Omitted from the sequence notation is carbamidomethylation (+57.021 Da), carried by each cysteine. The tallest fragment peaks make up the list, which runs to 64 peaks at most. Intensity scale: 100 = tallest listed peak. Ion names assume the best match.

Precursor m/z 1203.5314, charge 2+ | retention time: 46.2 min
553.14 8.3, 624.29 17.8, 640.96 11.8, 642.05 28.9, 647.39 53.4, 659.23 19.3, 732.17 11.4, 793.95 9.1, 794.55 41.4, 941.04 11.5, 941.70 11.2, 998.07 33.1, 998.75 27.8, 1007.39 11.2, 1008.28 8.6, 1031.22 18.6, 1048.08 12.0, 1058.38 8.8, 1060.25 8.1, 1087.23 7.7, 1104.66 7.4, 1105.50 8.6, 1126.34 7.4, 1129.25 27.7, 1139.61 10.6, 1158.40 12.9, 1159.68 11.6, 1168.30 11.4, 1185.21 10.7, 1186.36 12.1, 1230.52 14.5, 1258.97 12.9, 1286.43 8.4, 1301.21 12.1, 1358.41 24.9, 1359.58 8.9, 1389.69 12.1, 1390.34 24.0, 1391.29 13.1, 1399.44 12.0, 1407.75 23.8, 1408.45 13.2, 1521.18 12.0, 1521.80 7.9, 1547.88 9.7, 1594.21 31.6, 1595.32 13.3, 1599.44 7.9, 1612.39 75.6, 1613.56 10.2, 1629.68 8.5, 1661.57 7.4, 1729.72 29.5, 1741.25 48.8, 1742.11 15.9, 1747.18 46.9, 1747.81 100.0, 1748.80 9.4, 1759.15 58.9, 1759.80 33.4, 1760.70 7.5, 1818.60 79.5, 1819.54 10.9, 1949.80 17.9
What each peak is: 647.39 [y5]; 794.55 [y6]; 1129.25 [y9]; 1230.52 [y10]; 1358.41 [y12]; 1521.80 [y13]; 1747.81 [y15]; 1818.60 [y16]; 1949.80 [y17]; 1168.30 [y21++]; 659.23 [b7]; 1105.50 [b11]; 1408.45 [b14]; 1759.80 [b17]; 1729.72 [y15-H2O]; 1087.23 [b11-H2O]; 1158.40 [b12-H2O]; 1359.58 [y12 iso1]; 1748.80 [y15 iso1]; 1760.70 [b17 iso1]; 1819.54 [y16 iso1]
Best candidate: ATVANMAPEYGATMGFFPMDER [firm]
Calculated mass: 2405.0490 Da
Error: -0.3 ppm
Bond coverage: 12 of 21
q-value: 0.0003
Organism: Akkermansia muciniphila
Stretches of unproven order: T2-N5, P8-E9, G15-F16, P18-R22

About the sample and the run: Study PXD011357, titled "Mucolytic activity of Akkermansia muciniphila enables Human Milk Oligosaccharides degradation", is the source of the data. Sample source (organism): Akkermansia muciniphila ATCC BAA-835. Sample conditions: strain: Muc T (ATCC BAA-835); material: cells; genotype: wild type; medium: basal medium with 0.5% purified mucin; time: 15 h. The enzyme used for digestion was trypsin. Instrument and fragmentation method: LTQ Orbitrap, CID. Fragment m/z values are accurate only to about 0.5.